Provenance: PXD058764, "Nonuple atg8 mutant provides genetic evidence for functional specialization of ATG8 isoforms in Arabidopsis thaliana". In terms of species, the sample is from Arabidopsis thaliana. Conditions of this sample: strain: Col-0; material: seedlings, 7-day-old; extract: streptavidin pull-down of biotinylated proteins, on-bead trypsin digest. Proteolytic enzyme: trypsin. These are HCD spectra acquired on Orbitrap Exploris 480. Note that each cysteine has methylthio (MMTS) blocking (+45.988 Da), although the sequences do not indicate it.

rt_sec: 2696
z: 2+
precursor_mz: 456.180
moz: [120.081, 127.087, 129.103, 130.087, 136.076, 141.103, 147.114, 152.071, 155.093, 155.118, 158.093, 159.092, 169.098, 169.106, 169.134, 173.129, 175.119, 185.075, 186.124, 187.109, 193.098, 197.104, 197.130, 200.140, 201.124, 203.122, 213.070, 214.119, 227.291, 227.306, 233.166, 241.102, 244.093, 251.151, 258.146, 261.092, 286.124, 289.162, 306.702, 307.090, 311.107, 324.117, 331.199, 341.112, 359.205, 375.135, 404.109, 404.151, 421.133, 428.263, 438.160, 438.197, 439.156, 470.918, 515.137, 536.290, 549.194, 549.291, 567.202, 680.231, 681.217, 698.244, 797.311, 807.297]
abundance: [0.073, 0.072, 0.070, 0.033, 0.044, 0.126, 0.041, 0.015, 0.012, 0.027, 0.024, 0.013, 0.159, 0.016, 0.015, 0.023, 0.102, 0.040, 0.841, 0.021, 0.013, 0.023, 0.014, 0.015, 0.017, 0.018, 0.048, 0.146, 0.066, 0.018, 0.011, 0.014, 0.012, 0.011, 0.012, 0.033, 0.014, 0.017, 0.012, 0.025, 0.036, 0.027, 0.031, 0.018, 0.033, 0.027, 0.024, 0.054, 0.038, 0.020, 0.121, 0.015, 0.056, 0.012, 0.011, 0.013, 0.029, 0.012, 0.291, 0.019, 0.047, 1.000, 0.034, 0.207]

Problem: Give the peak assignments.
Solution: y1 at 175.119; y2 at 324.117; y3 at 438.160; y4 at 567.202; y5 at 698.244; y6 at 797.311; b2 at 214.119; y1-NH3 at 158.093; y2-NH3 at 307.090; y3-NH3 at 421.133; y4-H2O at 549.194; y5-H2O at 680.231; y5-NH3 at 681.217; y5-NH3^2 at 341.112; a2 at 186.124; internal-EN at 244.093; internal-ME at 261.092; internal-MEN at 375.135

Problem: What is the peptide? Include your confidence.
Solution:
  NVMENCR	very high

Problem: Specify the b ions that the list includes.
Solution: b2.